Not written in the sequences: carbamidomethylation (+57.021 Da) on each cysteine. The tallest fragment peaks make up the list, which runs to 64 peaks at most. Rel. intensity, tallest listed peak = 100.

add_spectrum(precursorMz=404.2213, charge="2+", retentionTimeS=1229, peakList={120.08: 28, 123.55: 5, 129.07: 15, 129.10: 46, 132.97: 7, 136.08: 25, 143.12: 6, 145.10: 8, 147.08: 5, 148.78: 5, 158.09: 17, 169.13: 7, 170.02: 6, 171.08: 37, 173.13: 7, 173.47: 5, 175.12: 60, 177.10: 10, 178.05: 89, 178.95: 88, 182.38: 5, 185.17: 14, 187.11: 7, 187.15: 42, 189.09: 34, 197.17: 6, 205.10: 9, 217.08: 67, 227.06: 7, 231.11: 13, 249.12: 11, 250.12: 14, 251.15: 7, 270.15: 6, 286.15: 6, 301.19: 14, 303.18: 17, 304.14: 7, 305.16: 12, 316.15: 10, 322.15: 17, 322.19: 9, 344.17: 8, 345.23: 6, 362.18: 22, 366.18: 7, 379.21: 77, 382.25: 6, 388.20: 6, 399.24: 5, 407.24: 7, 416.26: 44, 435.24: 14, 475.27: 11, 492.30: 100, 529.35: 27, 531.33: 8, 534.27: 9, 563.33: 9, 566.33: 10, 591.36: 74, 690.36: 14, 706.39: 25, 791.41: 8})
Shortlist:
- TDVIGFR 99%
Chemical formula: C36H58N10O11
Calculated monoisotopic mass: 806.4287 Da
Precursor mass error: -0.7 ppm
Matched intensity: 43%
Cleavages seen: 6 of 6
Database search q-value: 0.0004
Protein's organism: Kuenenia stuttgartiensis
Observed mass: 806.428 Da
Residues whose order the peaks leave open: none
Annotation:
- imm. F, 120.08
- y_1-NH3, 158.09
- y_1, 175.12
- int GF-CO, 177.10
- a_2, 189.09
- int GF, 205.10
- b_2, 217.08
- y_2-NH3, 305.16
- b_3, 316.15
- y_2, 322.19
- y_3-NH3, 362.18
- y_3, 379.21
- y_4-NH3, 475.27
- y_4, 492.30
- y_5, 591.36
- y_6, 706.39

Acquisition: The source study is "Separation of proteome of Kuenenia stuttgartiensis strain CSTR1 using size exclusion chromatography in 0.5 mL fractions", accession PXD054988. Species: Candidatus Kuenenia stuttgartensis. Sample conditions: run type: fraction series; strain: CSTR1; material: cell extract; extract: size exclusion fraction F18 (0.5 mL); fraction: F18. Digest: trypsin. Note that the data were acquired on Orbitrap Fusion with HCD fragmentation.